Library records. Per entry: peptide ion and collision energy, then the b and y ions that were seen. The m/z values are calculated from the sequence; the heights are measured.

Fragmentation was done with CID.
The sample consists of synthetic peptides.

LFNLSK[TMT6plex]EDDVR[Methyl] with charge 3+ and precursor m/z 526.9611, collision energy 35
189.135/7 y1
261.160/15 b2
288.203/29 y2
375.203/17 b3
403.230/6 y3
466.792/14 b6(2+)
488.287/17 b4
502.782/34 y6(2+)
518.257/18 y4
531.313/3 b7(2+)
546.298/63 y7(2+)
575.319/5 b5
588.827/5 b8(2+)
602.840/24 y8(2+)
646.340/20 b9(2+)
647.299/47 y5
659.862/100 y9(2+)
695.874/18 b10(2+)
733.396/14 y10(2+)

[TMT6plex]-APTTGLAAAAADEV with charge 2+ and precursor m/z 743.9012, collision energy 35
301.207/32 b1
362.156/6 y3
433.193/18 y4
499.308/9 b3
504.230/35 y5
575.267/21 y6
600.355/15 b4
646.304/21 y7
657.377/9 b5
717.341/18 y8
770.461/24 b6
841.498/41 b7
887.447/6 y10
912.535/50 b8
983.572/100 b9
988.495/6 y11
1054.609/53 b10
1125.646/18 b11
1186.595/29 y13
1240.673/9 b12

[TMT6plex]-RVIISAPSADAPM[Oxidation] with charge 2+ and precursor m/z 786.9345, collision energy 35
263.106/11 y2
334.143/4 y3
386.271/1 b1
527.335/1 b8(2+)
562.853/3 b9(2+)
598.424/4 b3
620.367/100 b10(2+)
655.885/32 b11(2+)
704.292/19 y7
711.508/8 b4
798.540/3 b5
862.361/1 y9
869.577/18 b6
1053.662/2 b8
1124.699/3 b9
1239.726/18 b10
1310.763/32 b11

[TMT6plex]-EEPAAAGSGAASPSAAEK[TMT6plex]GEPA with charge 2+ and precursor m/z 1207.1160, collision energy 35
359.213/2 b1
488.255/11 b2
585.308/2 b3
656.345/7 b4
727.382/12 b5
730.430/6 y5
798.419/10 b6
855.441/3 b7
859.472/3 y6
930.509/4 y7
942.473/5 b8
963.492/2 y20(2+)
999.494/11 b9
1001.547/4 y8
1021.034/16 b18(2+)
1049.544/11 b19(2+)
1070.532/11 b10
1088.578/1 y9
1114.066/100 b20(2+)
1141.569/14 b11
1162.592/3 b21(2+)
1185.631/17 y10
1228.601/11 b12
1272.663/11 y11
1343.700/7 y12
1412.686/2 b14
1414.738/2 y13
1471.759/4 y14
1483.723/3 b15
1554.760/3 b16
1558.791/2 y15
1615.812/7 y16
1683.802/5 b17
1686.850/4 y17
1757.887/3 y18
1925.977/7 y20

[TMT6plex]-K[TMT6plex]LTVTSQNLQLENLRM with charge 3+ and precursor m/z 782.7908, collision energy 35
294.218/7 b1(2+)
306.159/3 y2
350.760/10 b2(2+)
401.284/31 b3(2+)
419.243/7 y3
450.818/14 b4(2+)
501.342/31 b5(2+)
508.781/7 y8(2+)
533.286/28 y4
544.858/24 b6(2+)
587.428/21 b1
608.887/52 b7(2+)
629.832/7 y10(2+)
662.329/38 y5
665.908/100 b8(2+)
673.348/10 y11(2+)
700.512/34 b2
722.450/72 b9(2+)
723.872/17 y12(2+)
773.406/21 y13(2+)
775.413/24 y6
786.480/24 b10(2+)
801.560/7 b3
843.022/31 b11(2+)
880.472/7 y15(2+)
900.628/17 b4
903.472/66 y7
907.543/31 b12(2+)
964.565/21 b13(2+)
1001.676/14 b5
1016.556/31 y8
1021.107/14 b14(2+)
1088.708/14 b6
1099.157/7 b15(2+)
1130.599/31 y9
1216.767/3 b7
1258.657/7 y10
1330.809/7 b8
1345.689/14 y11
1443.894/3 b9
1446.737/14 y12

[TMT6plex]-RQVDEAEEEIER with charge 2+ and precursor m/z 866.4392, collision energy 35
386.271/7 b1
417.246/10 y3
514.330/2 b2
529.277/4 b7(2+)
546.288/13 y4
593.799/4 b8(2+)
613.398/4 b3
658.320/14 b9(2+)
675.331/17 y5
714.862/5 b10(2+)
728.425/100 b4
779.383/12 b11(2+)
804.373/2 y6
875.411/13 y7
928.505/2 b6
1004.453/79 y8
1057.548/13 b7
1119.480/5 y9
1186.590/13 b8
1218.548/4 y10
1315.633/12 b9
1346.607/8 y11
1428.717/2 b10
1557.759/18 b11

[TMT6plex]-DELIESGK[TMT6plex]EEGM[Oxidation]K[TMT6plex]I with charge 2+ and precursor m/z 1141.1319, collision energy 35
345.197/16 b1
474.240/29 b2
489.360/14 y2
587.324/40 b3
636.395/5 y3
665.885/1 b8(2+)
683.394/5 y8(2+)
693.417/15 y4
700.408/32 b4
726.910/16 y9(2+)
730.406/1 b9(2+)
791.432/8 y10(2+)
794.927/4 b10(2+)
822.459/14 y5
823.438/4 b11(2+)
829.450/71 b5
847.974/12 y11(2+)
896.956/4 b12(2+)
904.516/16 y12(2+)
916.482/22 b6
951.502/12 y6
969.037/100 y13(2+)
973.504/11 b7
1075.585/62 b13(2+)
1308.760/5 y7
1330.762/16 b8
1365.781/15 y8
1452.813/34 y9
1459.804/35 b9
1581.856/21 y10
1588.847/50 b10
1645.869/5 b11
1694.940/6 y11
1792.904/4 b12
1808.024/4 y12
1937.067/6 y13

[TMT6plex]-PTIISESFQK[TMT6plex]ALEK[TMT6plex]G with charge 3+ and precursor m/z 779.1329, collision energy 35
428.271/18 b2
433.297/37 y2
541.355/27 b3
562.340/26 y3
654.439/36 b4
675.424/32 y4
689.927/23 y8(2+)
733.443/68 y9(2+)
741.471/100 b5
746.461/76 y5
795.469/45 b10(2+)
797.964/11 y10(2+)
830.987/48 b11(2+)
841.480/65 y11(2+)
870.513/21 b6
887.529/37 b12(2+)
898.022/89 y12(2+)
952.051/81 b13(2+)
954.564/16 y13(2+)
957.545/11 b7
1005.088/16 y14(2+)
1103.719/15 y6
1104.614/15 b8
1130.680/3 b14(2+)
1231.777/10 y7
1232.672/6 b9
1465.878/5 y9
1681.953/5 y11

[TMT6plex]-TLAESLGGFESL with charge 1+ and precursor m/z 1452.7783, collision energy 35
444.302/7 b2
515.339/14 b3
644.382/42 b4
731.414/39 b5
844.498/38 b6
901.519/37 b7
958.541/42 b8
1009.484/2 y10
1105.609/58 b9
1122.568/2 y11
1234.652/100 b10
1321.684/59 b11

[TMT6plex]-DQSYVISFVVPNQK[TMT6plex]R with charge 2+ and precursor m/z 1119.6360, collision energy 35
345.197/6 b1
473.256/7 b2
532.377/6 y2
560.288/11 b3
652.388/2 y9(2+)
660.435/2 y3
708.930/3 y10(2+)
723.351/31 b4
758.464/3 y11(2+)
774.478/3 y4
822.419/48 b5
839.996/4 y12(2+)
871.531/100 y5
883.512/2 y13(2+)
935.504/41 b6
947.541/44 y14(2+)
970.600/36 y6
1022.536/16 b7
1032.580/11 b14(2+)
1069.668/23 y7
1169.604/10 b8
1216.736/15 y8
1268.672/34 b9
1303.768/41 y9
1367.741/36 b10
1416.852/25 y10
1515.921/11 y11
1678.984/4 y12
1766.016/3 y13
1894.075/2 y14

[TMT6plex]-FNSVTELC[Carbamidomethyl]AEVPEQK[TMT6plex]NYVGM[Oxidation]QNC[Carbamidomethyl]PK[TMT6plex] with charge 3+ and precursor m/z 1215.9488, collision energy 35
376.276/8 y1
377.239/4 b1
473.328/24 y2
491.282/8 b2
578.314/12 b3
633.359/8 y3
677.382/24 b4
747.402/8 y4
778.430/12 b5
875.461/12 y5
906.979/8 y11(2+)
907.472/44 b6
971.008/20 y12(2+)
1020.556/36 b7
1022.496/8 y6
1079.518/24 y7
1084.056/100 y14(2+)
1096.077/16 b15(2+)
1133.590/16 y15(2+)
1153.099/36 b16(2+)
1178.586/8 y8
1180.587/28 b8
1198.111/20 y16(2+)
1233.630/8 y17(2+)
1234.630/28 b17(2+)
1251.624/16 b9
1284.164/52 b18(2+)
1312.675/12 b19(2+)
1313.645/24 y18(2+)
1341.649/8 y9
1370.187/16 y19(2+)
1380.667/52 b10
1386.193/4 b20(2+)
1434.708/8 y20(2+)
1455.692/8 y10
1479.735/76 b11
1485.232/16 y21(2+)
1507.244/8 b22(2+)
1534.766/4 y22(2+)
1587.259/12 b23(2+)
1635.785/8 b24(2+)
1705.830/12 b13

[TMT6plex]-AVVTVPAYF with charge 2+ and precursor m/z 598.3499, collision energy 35
329.150/6 y2
400.187/3 y3
497.239/76 y4
499.344/39 b3
697.356/1 y6
699.460/100 b5
867.550/19 b7
1030.613/3 b8

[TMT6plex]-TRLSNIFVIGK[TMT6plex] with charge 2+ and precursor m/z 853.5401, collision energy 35
331.218/7 b1
376.276/100 y1
401.243/2 b5(2+)
433.297/76 y2
457.785/6 b6(2+)
487.319/12 b2
531.319/14 b7(2+)
546.381/62 y3
553.842/1 y8(2+)
580.853/16 b8(2+)
600.403/7 b3
610.384/3 y9(2+)
637.395/10 b9(2+)
645.450/26 y4
665.906/6 b10(2+)
687.435/5 b4
688.435/12 y10(2+)
792.518/36 y5
801.478/17 b5
905.602/11 y6
914.562/13 b6
1019.645/10 y7
1061.630/25 b7
1106.677/20 y8
1160.699/41 b8
1219.761/28 y9
1273.783/48 b9
1330.804/71 b10
1375.862/2 y10

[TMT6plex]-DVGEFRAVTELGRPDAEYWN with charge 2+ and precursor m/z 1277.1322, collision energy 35
630.330/5 b4
830.454/7 b13(2+)
878.981/3 b14(2+)
894.363/1 y7
933.499/3 b6
936.494/100 b15(2+)
962.471/3 y16(2+)
972.013/3 b16(2+)
1036.534/17 b17(2+)
1103.605/3 b8
1105.037/25 y19(2+)
1107.485/1 y9
1118.066/7 b18(2+)
1204.652/5 b9
1211.105/13 b19(2+)
1220.569/9 y10
1333.695/11 b10
1446.779/1 b11
1503.800/1 b12
1659.902/3 b13